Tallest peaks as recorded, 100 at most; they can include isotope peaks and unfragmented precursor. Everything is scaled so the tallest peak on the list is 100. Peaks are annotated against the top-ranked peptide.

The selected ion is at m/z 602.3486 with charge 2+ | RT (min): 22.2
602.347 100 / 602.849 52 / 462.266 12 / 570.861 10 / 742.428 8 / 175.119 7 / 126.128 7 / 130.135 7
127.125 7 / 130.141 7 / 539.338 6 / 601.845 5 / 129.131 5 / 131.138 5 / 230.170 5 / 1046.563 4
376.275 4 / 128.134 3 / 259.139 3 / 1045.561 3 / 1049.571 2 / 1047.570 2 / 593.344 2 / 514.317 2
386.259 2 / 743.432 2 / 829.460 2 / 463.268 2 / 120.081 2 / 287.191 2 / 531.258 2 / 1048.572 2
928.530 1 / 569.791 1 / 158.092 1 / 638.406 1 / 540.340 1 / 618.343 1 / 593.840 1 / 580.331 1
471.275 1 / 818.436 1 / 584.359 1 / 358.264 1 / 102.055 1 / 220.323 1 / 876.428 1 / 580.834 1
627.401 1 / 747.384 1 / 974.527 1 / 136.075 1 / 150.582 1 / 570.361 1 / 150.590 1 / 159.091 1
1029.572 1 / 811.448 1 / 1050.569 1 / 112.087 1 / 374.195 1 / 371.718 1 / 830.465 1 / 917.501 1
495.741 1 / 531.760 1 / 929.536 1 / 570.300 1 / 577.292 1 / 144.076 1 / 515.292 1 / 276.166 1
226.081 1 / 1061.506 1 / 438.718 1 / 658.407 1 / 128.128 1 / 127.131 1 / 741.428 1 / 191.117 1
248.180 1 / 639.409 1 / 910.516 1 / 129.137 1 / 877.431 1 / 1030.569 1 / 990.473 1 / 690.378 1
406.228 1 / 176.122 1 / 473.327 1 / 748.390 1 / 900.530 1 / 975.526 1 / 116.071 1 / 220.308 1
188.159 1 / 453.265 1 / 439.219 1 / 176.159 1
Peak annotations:
175.119	y1
276.166	y2
462.266	y4
577.292	y5
690.378	y6
818.436	y7
917.501	y8
287.191	b1
386.259	b2
514.317	b3
627.401	b4
742.428	b5
829.460	b6
928.530	b7
1029.572	b8
158.092	y1-17
259.139	y2-17
811.448	b6-18
910.516	b7-18
358.264	a2
900.530	a7
593.344	p-18^2
602.347	p^2
112.087	immonium R-17
230.170	whole tag
126.128	tag reporter
127.125	tag reporter
127.131	tag reporter
128.128	tag reporter
128.134	tag reporter
129.131	tag reporter
129.137	tag reporter
130.135	tag reporter
130.141	tag reporter
131.138	tag reporter
176.122	y1 iso1
463.268	y4 iso1
602.849	p^2 iso1
743.432	b5 iso1
830.465	b6 iso1
929.536	b7 iso1
1030.569	b8 iso1
Best hit: [+229.1629]-GVQIDSVTR, probability 99%
Theoretical neutral mass: 1202.6822 Da | Precursor mass error: +0.4 ppm | Intensity explained: 78% | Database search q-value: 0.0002 | Protein match: LPP20 lipoprotein (DQK91_11990, A0A6P1ZJK7) | Observed mass: 1202.683 Da

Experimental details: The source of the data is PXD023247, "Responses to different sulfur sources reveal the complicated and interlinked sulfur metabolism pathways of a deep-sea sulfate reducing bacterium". The biological source of the sample is Oceanidesulfovibrio marinus. Sample conditions: run type: fraction series; strain: CS1; material: cells. Protein cleavage by trypsin. The instrument in this experiment was Q Exactive Plus; ions were fragmented by HCD.